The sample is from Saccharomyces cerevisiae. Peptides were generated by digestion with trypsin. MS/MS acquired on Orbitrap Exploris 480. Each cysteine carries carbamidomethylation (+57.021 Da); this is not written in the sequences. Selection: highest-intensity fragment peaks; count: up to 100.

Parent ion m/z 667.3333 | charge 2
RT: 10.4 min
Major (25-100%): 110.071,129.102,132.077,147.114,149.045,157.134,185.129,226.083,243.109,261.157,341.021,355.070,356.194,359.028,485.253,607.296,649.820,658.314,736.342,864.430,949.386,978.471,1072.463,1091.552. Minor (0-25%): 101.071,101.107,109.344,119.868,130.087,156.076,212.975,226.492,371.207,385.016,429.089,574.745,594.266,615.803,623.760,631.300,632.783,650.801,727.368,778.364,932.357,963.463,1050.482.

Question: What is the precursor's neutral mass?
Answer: By the relation M = (m/z − 1.00728) × 2, M is 1332.652 Da.

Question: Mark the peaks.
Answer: 147.114 (y(1) +K) | 371.207 (y(3) +SH) | 485.253 (y(4) +N) | 727.368 (y(6) +EI) | 864.430 (y(7) +H) | 978.471 (y(8) +N) | 1091.552 (y(9) +L) | 243.109 (b(2) +NQ) | 356.194 (b(3) +L) | 607.296 (b(5) +NH) | 736.342 (b(6) +E) | 963.463 (b(8) +IN) | 1050.482 (b(9) +S) | 129.102 (y(1)-H2O) | 130.087 (y(1)-NH3) | 226.083 (b(2)-NH3) | 101.071 (Q immonium) | 101.107 (K immonium) | 110.071 (H immonium)

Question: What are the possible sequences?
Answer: NQLNHEINSHK [very high]

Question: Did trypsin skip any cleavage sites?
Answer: None.

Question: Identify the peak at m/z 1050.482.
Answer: The m/z 1050.482 peak is b(9), meaning the first 9 residues (NQLNHEINS), charge 1+.

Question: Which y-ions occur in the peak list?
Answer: y1, y3, y4, y6, y7, y8 and y9.